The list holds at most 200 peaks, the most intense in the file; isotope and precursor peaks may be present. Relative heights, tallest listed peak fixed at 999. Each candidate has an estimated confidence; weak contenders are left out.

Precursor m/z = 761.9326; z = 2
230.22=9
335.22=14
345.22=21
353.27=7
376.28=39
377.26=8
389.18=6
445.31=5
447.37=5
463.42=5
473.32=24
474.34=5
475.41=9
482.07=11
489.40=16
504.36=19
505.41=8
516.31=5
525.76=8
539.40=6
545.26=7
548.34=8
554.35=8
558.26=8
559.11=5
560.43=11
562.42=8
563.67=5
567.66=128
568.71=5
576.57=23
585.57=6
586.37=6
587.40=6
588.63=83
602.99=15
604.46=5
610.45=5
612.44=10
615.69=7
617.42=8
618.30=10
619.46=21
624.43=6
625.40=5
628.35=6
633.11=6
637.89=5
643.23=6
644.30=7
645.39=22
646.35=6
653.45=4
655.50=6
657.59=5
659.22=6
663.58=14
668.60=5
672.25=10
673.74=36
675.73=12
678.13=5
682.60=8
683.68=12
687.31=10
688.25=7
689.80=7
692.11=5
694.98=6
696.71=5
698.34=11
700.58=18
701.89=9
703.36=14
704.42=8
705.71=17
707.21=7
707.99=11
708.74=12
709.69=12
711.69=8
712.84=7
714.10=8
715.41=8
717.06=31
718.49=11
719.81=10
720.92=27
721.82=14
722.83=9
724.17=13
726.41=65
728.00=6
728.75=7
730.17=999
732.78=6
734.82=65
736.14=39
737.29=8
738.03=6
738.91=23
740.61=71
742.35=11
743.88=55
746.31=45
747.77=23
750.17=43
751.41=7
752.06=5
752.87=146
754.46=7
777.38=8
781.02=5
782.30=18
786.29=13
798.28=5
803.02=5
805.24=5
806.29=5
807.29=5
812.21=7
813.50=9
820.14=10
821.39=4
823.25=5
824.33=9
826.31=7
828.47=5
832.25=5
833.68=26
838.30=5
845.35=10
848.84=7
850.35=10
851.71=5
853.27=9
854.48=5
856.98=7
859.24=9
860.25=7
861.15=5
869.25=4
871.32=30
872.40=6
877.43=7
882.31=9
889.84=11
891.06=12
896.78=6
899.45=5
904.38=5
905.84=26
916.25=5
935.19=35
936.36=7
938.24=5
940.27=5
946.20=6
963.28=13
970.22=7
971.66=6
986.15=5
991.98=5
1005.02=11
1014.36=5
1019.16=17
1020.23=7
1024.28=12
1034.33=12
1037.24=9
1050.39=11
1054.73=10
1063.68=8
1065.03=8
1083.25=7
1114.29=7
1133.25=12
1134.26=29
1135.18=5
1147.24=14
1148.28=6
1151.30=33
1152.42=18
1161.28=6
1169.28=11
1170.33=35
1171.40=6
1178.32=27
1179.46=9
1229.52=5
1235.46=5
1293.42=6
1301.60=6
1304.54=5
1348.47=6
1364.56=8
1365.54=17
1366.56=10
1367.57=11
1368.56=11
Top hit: [+229.1629]-DQSIM[+15.9949]DVLK[+229.1629] [90%]
Modifications: a TMT 6/10/11-plex tag on the N-terminus, oxidation on M5 and a TMT 6/10/11-plex tag on K9 | Intensity explained: 10% | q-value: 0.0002 | Protein's organism: Homo sapiens
Annotated peaks: y1+ at 376.28 | y3+ at 588.63 | b1+ at 345.22 | b2+ at 473.32 | a4+ at 645.39 | p-H2O++ at 752.87 | y1+ iso1 at 377.26 | b2+ iso1 at 474.34

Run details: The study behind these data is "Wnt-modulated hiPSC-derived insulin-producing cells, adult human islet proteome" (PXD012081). In terms of species, the sample is from Homo sapiens. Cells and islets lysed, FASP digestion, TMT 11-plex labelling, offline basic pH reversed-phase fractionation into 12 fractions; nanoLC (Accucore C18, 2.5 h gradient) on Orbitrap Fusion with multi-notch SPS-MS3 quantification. Experimental condition: run type: fraction series; material: hiPSC-derived pancreatic endocrine cells and adult pancreatic islets (mixed in TMT pool); extract: basic pH reversed-phase peptide fraction. Peptides were generated by digestion with trypsin. Data were collected with CID fragmentation on Orbitrap Fusion. Expect fragment mass errors of up to 0.5 m/z.